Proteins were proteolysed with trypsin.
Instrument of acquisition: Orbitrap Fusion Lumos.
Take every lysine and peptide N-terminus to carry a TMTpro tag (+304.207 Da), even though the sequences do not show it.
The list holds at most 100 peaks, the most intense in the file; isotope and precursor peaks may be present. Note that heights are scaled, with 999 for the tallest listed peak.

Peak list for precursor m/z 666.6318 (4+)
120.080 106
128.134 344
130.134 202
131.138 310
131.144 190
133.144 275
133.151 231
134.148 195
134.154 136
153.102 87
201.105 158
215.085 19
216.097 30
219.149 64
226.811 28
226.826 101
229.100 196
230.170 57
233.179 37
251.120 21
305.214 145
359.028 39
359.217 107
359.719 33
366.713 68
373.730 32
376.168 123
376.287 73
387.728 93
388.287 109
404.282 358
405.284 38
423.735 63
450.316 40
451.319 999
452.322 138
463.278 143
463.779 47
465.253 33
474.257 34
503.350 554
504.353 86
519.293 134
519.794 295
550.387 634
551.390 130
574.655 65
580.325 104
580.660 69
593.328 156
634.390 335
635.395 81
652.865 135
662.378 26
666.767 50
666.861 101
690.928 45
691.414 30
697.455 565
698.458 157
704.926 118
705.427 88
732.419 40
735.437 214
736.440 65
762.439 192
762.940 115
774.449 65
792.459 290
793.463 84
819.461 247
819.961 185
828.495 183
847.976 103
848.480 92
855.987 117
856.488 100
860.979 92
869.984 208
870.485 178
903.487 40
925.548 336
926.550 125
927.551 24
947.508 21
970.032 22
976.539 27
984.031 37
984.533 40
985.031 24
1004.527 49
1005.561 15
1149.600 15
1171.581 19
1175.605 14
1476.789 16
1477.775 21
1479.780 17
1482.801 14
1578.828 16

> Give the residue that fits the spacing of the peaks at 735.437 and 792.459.
Difference 57.022, in line with glycine (G) (residue mass 57.021).

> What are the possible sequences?
VVMTGPSKDNTPMFVK [confident, 99%]

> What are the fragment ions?
mz,ion
120.080,immonium F
128.134,tag reporter
130.134,tag reporter
131.138,tag reporter
131.144,tag reporter
133.144,tag reporter
133.151,tag reporter
134.148,tag reporter
134.154,tag reporter
201.105,internal-PM-CO
216.097,internal-NT
229.100,internal-PM
305.214,cleaved tag
376.168,internal-PMF
376.287,a1+
404.282,b1+
405.284,b1+ 13C
451.319,y1+
452.322,y1+ 13C
463.278,y5++
463.779,y5++ 13C
503.350,b2+
504.353,b2+ 13C
550.387,y2+
551.390,y2+ 13C
634.390,b3+
635.395,b3+ 13C
662.378,parent-NH3++++
697.455,y3+
698.458,y3+ 13C
704.926,b8++
705.427,b8++ 13C
732.419,internal-PSKD
735.437,b4+
736.440,b4+ 13C
762.439,b9++
762.940,b9++ 13C
774.449,b5-H2O+
792.459,b5+
793.463,b5+ 13C
819.461,b10++
819.961,b10++ 13C
828.495,y4+
860.979,b11-H2O++
869.984,b11++
870.485,b11++ 13C
925.548,y5+
926.550,y5+ 13C
927.551,y5+ 13C2
947.508,internal-PSKDNT
976.539,b7+
984.031,b13++
984.533,b13++ 13C
985.031,b13++ 13C2

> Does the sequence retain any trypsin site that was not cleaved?
Cleavage did not occur after K8; the total is 1.

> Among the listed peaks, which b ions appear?
b1, b2, b3, b4, b5, b7, b8, b9, b10, b11 and b13.